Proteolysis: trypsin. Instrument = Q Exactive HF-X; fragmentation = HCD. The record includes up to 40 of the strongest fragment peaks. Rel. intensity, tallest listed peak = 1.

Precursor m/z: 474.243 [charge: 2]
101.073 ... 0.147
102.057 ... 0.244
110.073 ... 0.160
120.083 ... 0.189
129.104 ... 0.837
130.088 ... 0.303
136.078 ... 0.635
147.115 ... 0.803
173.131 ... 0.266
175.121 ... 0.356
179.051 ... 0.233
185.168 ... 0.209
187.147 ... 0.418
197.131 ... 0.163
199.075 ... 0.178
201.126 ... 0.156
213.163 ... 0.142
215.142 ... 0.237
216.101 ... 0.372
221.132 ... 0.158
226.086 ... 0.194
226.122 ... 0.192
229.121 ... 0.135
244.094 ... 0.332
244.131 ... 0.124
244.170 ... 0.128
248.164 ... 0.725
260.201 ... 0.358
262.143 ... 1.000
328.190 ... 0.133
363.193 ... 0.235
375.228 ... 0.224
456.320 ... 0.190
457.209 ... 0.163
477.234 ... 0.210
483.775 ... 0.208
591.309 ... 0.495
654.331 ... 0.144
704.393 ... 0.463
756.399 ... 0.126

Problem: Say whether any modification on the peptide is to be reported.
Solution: Nope.

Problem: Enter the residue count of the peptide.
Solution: A total of 8 residues.

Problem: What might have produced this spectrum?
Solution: NELDIDTK - near certain, 99%

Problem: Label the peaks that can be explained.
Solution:
147.115  y1
248.164  y2
363.193  y3
591.309  y5
704.393  y6
244.094  b2
129.104  y1-H2O
130.088  y1-NH3
226.086  b2-H2O
216.101  a2
102.057  immonium E

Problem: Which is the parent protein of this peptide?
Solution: Lipoprotein (CNY62_07430, A0A1D2K100, Brochothrix thermosphacta), residues 154 to 161.

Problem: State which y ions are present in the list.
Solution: y1, y2, y3, y5 and y6.